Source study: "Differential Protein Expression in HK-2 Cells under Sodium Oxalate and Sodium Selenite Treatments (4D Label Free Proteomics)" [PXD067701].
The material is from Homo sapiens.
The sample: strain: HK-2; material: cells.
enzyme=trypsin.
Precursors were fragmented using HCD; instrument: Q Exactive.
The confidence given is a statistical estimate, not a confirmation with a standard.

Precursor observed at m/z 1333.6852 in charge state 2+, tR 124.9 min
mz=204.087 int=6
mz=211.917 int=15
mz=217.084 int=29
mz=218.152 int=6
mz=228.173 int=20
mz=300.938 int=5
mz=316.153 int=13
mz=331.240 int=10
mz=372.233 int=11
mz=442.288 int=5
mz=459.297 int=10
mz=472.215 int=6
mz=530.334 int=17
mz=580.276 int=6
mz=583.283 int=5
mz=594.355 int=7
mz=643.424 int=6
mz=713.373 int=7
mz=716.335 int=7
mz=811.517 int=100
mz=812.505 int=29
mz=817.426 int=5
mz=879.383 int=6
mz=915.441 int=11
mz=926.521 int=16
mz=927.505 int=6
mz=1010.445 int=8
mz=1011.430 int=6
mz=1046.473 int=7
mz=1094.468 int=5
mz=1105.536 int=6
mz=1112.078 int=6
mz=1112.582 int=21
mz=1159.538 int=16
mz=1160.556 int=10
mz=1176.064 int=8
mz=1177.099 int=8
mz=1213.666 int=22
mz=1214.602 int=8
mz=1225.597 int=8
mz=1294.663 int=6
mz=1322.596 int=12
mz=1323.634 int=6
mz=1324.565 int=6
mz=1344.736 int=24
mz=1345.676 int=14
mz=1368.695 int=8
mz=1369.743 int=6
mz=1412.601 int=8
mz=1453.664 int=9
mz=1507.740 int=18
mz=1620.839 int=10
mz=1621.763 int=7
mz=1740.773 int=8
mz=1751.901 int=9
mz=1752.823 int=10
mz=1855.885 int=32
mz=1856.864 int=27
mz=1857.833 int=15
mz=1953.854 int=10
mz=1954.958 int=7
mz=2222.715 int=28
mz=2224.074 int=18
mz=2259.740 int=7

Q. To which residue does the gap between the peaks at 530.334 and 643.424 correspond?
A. With a residue mass of 113.084, leucine or isoleucine (L/I) matches the gap of 113.090.

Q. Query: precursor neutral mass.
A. By the relation M = (m/z − 1.00728) × 2, M is 2665.356 Da.

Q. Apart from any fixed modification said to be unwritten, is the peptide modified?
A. No.

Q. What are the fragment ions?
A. 218.152 -> y2 +AK | 331.240 -> y3 +I | 459.297 -> y4 +Q | 530.334 -> y5 +A | 643.424 -> y6 +L | 811.517 -> y8 +PA | 926.521 -> y9 +D | 1213.666 -> y11 +TW | 1507.740 -> y13 +YM | 1620.839 -> y14 +L | 1751.901 -> y15 +M | 217.084 -> b2 +SE | 316.153 -> b3 +V | 713.373 -> b7 | 915.441 -> b9 +SD | 1046.473 -> b10 +M | 1453.664 -> b13 +LYM | 1740.773 -> b15 +TW | 1159.538 -> b21-H2O^2

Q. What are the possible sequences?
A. SEVKPTASDMLYMTWDPALAQIAK (confidence 99%)

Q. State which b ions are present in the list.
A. b2, b3, b7, b9, b10, b13 and b15.

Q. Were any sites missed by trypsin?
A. No.